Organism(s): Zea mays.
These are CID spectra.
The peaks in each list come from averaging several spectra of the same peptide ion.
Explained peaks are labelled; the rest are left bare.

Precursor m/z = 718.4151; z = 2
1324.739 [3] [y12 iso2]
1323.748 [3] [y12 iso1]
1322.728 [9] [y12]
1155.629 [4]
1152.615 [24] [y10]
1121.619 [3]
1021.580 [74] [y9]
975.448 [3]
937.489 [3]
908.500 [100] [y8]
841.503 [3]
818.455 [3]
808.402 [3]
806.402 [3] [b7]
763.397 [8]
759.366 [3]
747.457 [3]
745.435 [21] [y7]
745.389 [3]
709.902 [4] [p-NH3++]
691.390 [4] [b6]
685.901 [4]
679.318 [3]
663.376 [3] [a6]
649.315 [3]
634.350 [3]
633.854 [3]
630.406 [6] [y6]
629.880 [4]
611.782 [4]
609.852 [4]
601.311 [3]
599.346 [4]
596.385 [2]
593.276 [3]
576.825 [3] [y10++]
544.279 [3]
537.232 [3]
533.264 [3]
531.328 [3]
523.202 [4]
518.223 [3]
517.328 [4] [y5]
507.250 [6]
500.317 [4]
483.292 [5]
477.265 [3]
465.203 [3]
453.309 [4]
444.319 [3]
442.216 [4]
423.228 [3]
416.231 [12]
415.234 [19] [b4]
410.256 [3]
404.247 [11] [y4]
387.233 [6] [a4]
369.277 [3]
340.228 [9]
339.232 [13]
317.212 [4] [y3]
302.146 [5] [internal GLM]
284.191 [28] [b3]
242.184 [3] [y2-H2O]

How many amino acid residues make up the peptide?
Number of residues: 13.

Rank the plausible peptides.
IGLMIYDIISGLK - confident

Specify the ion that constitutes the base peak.
At m/z 908.500: y8, corresponding to the last 8 residues (YDIISGLK), charge 1+.

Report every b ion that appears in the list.
b3, b4, b6 and b7.

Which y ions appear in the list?
y3, y4, y5, y6, y7, y8, y9, y10 and y12.

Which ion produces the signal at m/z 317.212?
At m/z 317.212: y3, corresponding to the last 3 residues (GLK), charge 1+.